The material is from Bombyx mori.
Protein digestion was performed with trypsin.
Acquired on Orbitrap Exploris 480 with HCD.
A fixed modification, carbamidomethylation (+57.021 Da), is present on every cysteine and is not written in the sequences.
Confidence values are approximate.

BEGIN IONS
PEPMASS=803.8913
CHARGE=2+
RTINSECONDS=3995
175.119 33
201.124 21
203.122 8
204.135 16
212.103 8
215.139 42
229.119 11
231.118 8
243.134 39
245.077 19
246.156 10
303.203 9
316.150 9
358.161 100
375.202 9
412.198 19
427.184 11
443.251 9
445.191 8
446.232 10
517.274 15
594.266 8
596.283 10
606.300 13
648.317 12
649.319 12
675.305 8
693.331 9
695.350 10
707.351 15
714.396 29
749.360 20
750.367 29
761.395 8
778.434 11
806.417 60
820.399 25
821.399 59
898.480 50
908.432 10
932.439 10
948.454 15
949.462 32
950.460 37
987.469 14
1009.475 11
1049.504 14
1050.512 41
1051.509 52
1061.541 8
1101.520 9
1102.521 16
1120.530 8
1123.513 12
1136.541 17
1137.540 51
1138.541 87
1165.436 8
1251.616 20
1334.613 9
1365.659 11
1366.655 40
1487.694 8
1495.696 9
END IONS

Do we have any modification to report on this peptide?
No modifications to list.

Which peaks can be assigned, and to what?
358.161 -> b3+, 215.139 -> a2+, 243.134 -> b2+, 175.119 -> y1+, 820.399 -> y8+, 749.360 -> y7+, 1136.541 -> y11+, 517.274 -> y5+, 948.454 -> y9+, 1049.504 -> y10+, 648.317 -> y6+, 446.232 -> y4+, 375.202 -> y3+, 316.150 -> internal-DLS, 445.191 -> internal-EDLS

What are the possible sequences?
IEDLSTQATMAAAER
Match confidence: 99%
Runners-up: none in contention